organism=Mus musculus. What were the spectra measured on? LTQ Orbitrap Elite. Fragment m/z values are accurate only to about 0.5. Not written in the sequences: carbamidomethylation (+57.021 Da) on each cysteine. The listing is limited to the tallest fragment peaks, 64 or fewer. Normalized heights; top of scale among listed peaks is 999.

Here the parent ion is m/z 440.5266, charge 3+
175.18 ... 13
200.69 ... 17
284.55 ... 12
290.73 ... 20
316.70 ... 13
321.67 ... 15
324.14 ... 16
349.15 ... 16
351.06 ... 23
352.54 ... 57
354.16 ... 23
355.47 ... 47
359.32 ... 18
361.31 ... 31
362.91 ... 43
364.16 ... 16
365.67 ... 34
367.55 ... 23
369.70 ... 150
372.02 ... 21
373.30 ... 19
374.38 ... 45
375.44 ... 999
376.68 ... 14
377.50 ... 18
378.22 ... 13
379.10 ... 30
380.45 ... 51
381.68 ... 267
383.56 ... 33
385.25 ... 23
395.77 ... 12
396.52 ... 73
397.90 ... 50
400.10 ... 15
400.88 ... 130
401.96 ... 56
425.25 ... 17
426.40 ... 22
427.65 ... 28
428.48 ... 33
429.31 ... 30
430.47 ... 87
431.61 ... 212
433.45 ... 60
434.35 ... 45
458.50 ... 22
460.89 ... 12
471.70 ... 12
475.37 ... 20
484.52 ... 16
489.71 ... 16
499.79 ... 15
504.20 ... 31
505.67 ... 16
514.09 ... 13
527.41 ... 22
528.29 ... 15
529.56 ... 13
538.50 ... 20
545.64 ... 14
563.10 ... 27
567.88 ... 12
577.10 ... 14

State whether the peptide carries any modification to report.
Yes. Modification entry: phosphorylation on S5 and phosphorylation on S7.

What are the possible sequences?
PFRGS(+79.97)QS(+79.97)PKR (firm, 98%)

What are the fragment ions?
y6++ = 431.61 | y9-H3PO4+++ = 375.44

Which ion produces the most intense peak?
Assignment for m/z 375.44: y9-H3PO4+++, i.e. the last 9 residues (FRGSQSPKR), charge 3+ after loss of phosphoric acid.